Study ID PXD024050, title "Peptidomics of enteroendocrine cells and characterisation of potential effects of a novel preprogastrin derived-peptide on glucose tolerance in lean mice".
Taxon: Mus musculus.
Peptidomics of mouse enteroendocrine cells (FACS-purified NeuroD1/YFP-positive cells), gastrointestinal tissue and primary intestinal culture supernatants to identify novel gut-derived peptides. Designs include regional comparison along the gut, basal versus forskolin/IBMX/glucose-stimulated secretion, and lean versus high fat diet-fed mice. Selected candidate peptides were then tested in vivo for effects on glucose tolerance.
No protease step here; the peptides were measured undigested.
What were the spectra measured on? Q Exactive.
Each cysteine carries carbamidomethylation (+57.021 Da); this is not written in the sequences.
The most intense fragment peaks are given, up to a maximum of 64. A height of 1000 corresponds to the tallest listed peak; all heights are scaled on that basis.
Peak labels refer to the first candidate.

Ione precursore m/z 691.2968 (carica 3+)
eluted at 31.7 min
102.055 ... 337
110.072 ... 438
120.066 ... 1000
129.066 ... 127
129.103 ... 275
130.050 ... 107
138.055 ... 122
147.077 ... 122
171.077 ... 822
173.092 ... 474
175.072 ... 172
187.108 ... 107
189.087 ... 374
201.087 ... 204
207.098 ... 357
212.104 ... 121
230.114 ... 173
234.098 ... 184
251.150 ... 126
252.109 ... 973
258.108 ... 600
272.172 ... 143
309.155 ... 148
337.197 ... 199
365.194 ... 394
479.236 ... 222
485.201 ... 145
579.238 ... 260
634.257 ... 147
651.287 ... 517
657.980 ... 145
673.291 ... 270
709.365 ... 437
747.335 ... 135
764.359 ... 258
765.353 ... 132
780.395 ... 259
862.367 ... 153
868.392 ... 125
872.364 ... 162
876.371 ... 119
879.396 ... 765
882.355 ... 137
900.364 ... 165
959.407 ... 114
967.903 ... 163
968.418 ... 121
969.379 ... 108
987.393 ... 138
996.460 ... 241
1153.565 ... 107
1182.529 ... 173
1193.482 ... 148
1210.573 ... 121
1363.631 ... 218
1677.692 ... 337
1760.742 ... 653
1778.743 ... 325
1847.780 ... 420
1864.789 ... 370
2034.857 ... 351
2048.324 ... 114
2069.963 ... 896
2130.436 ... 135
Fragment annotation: y1 (120.066) | y2 (207.098) | y11 (1193.482) | b3 (252.109) | b4 (365.194) | b5 (479.236) | b7 (651.287) | b8 (764.359) | b9 (879.396) | b16 (1677.692) | b17 (1778.743) | y1-H2O (102.055) | y2-H2O (189.087) | b3-H2O (234.098) | b7-NH3 (634.257) | b8-NH3 (747.335) | b9-NH3 (862.367) | b10-NH3 (959.407) | b13-NH3^2 (673.291) | b17-H2O (1760.742) | b18-H2O (1847.780) | b19-H2O^2 (967.903) | a4 (337.197) | SS-CO internal (147.077) | SS internal (175.072) | HL internal (251.150) | H immonium (110.072)
Likeliest peptide: GGHLNGDLDPDDREEGTSST - confident, 99%
Modified residues: none
Molecular formula: C81H126N26O38
Calculated monoisotopic mass: 2070.8726 Da
Source protein: Methionine aminopeptidase 2 (Metap2, O08663)
Observed mass: 2070.869 Da
Order not shown by the fragments: G1-H3, G6-D7, P10-G16